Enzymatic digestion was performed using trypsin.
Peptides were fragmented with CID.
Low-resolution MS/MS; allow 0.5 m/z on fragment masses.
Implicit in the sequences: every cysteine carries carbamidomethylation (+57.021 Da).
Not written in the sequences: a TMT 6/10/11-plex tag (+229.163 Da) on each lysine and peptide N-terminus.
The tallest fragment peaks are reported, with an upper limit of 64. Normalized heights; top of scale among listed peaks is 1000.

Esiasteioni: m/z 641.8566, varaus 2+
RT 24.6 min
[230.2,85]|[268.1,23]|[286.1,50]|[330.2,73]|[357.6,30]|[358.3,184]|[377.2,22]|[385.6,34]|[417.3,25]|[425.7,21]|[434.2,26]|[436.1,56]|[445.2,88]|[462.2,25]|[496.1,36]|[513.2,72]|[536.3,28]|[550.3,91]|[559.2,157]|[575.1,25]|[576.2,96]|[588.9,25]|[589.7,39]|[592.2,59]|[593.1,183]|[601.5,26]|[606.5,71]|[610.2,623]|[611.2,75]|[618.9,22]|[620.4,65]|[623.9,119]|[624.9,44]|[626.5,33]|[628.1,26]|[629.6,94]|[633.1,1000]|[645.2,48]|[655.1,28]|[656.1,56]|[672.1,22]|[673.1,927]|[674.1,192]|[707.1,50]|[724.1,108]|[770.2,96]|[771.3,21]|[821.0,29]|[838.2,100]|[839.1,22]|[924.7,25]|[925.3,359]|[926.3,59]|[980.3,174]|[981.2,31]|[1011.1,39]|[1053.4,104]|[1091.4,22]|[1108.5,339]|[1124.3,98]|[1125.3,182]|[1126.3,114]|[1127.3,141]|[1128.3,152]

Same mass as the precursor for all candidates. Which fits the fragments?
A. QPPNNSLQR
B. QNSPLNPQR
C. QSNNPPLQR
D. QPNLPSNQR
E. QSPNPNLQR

The answer is C.

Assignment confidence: very high, 99%
Interpreted peaks: 513.2: y4; 610.2: y5; 724.1: y6; 838.2: y7; 925.3: y8; 358.3: b1; 445.2: b2; 559.2: b3; 673.1: b4; 770.2: b5; 980.3: b7; 1108.5: b8; 286.1: y2-NH3; 496.1: y4-NH3; 592.2: y5-H2O; 593.1: y5-NH3; 707.1: y6-NH3; 655.1: b4-H2O; 656.1: b4-NH3; 1091.4: b8-NH3; 633.1: precursor-H2O 2+; 611.2: y5 13C; 674.1: b4 13C; 771.3: b5 13C; 839.1: y7 13C; 926.3: y8 13C; 981.2: b7 13C